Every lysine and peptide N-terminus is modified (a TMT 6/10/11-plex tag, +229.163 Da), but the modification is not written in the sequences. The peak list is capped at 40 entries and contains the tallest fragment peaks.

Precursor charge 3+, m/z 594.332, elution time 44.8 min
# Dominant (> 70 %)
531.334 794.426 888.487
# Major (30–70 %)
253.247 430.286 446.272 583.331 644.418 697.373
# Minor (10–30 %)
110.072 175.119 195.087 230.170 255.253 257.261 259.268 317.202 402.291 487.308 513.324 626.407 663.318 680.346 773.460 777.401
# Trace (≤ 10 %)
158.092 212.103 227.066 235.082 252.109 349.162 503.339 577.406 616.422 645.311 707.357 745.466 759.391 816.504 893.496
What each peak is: 175.119 y1 +R | 446.272 y4 +GTI | 583.331 y5 +H | 697.373 y6 +N | 794.426 y7 +P | 893.496 y8 +V | 317.202 b1 +S | 430.286 b2 +L | 531.334 b3 +T | 644.418 b4 +L | 773.460 b5 +E | 888.487 b6 +D | 158.092 y1-NH3 | 680.346 y6-NH3 | 777.401 y7-NH3 | 513.324 b3-H2O | 626.407 b4-H2O | 402.291 a2 | 503.339 a3 | 616.422 a4 | 745.466 a5 | 195.087 internal HG | 212.103 internal PN | 252.109 internal NH | 349.162 internal PNH | 110.072 imm(H) | 230.170 cleaved tag
Peptide call: SLTLEDVPNHGTIR
Estimated confidence: confident
Other candidates: none found
Formula: C74[13C]4H130N21[15N]O25; Explained intensity: 83%; Bond coverage: 11 of 13; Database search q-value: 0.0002; Observed mass: 1779.974 Da; Order not fixed by the main ion series: G11-I13

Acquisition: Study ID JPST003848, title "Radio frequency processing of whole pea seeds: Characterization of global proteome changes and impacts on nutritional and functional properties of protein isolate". The sample material stems from Lathyrus oleraceus subsp. oleraceus. Enzyme: trypsin. Which instrument? Q Exactive.